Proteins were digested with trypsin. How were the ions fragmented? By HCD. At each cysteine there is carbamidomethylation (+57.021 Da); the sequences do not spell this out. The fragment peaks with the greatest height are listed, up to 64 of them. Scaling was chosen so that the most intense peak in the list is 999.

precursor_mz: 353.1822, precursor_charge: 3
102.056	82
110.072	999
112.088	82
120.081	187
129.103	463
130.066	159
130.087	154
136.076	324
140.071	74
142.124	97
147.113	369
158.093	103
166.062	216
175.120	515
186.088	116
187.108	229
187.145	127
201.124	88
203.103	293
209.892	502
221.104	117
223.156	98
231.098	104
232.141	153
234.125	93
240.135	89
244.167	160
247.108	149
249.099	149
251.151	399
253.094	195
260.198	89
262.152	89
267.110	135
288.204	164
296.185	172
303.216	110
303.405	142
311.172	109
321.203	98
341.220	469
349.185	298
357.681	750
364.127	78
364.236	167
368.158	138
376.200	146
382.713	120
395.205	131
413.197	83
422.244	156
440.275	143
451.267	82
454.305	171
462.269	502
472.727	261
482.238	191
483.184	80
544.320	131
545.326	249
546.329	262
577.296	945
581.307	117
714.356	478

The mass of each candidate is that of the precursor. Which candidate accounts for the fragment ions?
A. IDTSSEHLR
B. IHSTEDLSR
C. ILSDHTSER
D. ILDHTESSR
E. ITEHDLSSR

Which one? E, ITEHDLSSR.

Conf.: firm, 99%
Ions assigned: H immonium at 110.072; y5 at 577.296; y6^2 at 357.681; y1 at 175.120; y4 at 462.269; y6 at 714.356; y3 at 349.185; y8^2 at 472.727; int(TEH) at 368.158; a2 at 187.145; y1-NH3 at 158.093; y2 at 262.152; y7-H2O^2 at 413.197; R-NH3 immonium at 112.088; E immonium at 102.056; int(TEHD) at 483.184